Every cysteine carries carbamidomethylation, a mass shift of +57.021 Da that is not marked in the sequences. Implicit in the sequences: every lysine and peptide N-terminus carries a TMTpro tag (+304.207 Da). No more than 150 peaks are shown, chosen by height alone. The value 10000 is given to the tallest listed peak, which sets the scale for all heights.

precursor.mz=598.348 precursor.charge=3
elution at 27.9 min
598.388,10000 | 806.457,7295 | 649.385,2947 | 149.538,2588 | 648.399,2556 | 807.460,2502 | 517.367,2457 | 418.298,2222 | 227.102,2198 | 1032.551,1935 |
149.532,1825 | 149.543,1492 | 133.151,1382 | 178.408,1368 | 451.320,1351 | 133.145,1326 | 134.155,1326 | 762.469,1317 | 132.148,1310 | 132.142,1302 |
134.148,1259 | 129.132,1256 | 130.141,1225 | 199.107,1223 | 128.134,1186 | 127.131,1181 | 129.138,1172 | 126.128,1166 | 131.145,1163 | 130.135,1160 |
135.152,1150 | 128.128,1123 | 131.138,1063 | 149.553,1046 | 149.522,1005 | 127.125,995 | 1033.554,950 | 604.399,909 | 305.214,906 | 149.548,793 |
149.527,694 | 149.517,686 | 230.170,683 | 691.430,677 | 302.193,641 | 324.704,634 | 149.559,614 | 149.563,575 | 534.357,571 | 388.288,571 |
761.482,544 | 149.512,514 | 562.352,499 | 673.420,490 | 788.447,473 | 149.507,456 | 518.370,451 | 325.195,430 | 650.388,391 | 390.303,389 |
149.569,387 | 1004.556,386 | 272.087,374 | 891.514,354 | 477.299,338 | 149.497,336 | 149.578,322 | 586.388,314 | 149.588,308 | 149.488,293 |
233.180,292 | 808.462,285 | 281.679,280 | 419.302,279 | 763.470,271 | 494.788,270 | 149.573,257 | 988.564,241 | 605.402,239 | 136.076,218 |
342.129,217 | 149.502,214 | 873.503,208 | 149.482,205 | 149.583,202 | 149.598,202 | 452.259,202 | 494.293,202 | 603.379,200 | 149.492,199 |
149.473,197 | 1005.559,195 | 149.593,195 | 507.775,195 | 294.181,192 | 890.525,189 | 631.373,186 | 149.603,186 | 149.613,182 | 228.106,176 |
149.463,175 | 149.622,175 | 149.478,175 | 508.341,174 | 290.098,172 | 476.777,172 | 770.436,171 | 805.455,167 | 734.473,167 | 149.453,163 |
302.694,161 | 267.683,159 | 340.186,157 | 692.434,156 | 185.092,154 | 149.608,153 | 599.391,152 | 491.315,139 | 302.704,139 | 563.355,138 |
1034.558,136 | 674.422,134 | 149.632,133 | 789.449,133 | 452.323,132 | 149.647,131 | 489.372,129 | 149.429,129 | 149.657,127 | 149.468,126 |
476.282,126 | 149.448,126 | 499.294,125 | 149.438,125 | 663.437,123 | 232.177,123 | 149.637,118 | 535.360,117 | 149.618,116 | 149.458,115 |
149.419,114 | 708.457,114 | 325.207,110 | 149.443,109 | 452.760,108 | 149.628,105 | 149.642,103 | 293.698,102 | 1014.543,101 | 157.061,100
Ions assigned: {"451.320": "y1 +K", "534.357": "y2 +T[-18.0106]", "267.683": "y2 2+", "648.399": "y3 +N", "324.704": "y3 2+", "761.482": "y4 +I", "890.525": "y5 +E", "494.293": "y6 2+ +P", "418.298": "b1 +L", "517.367": "b2 +V", "604.399": "b3 +S", "691.430": "b4 +S", "806.457": "b5 +D", "1032.551": "b7 +PE", "631.373": "y3-NH3", "873.503": "y5-NH3", "586.388": "b3-H2O", "673.420": "b4-H2O", "788.447": "b5-H2O", "1014.543": "b7-H2O", "390.303": "a1", "489.372": "a2", "663.437": "a4", "1004.556": "a7", "272.087": "SSD-H2O internal", "290.098": "SSD internal", "340.186": "PEI internal", "342.129": "DPE internal", "305.214": "intact tag", "126.128": "reporter ion", "127.125": "reporter ion", "127.131": "reporter ion", "128.128": "reporter ion", "128.134": "reporter ion", "129.132": "reporter ion", "129.138": "reporter ion", "130.135": "reporter ion", "130.141": "reporter ion", "131.138": "reporter ion", "131.145": "reporter ion", "132.142": "reporter ion", "132.148": "reporter ion", "133.145": "reporter ion", "133.151": "reporter ion", "134.148": "reporter ion", "134.155": "reporter ion", "135.152": "reporter ion", "325.207": "y3 2+ M+1", "419.302": "b1 M+1", "452.323": "y1 M+1", "518.370": "b2 M+1", "535.360": "y2 M+1", "605.402": "b3 M+1", "674.422": "b4-H2O M+1", "692.434": "b4 M+1", "789.449": "b5-H2O M+1", "807.460": "b5 M+1", "808.462": "b5 M+2", "1005.559": "a7 M+1", "1033.554": "b7 M+1", "1034.558": "b7 M+2"}
Suggested sequence: LVSSDPEINT[-18.0106]K [high]
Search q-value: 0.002; Precursor neutral mass: 1792.022 Da; Order not fixed by the main ion series: none

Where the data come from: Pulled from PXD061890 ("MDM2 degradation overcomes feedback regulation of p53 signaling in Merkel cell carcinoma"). Derived from Homo sapiens. The proteins had been digested by trypsin. Setup: Orbitrap Fusion Lumos, HCD.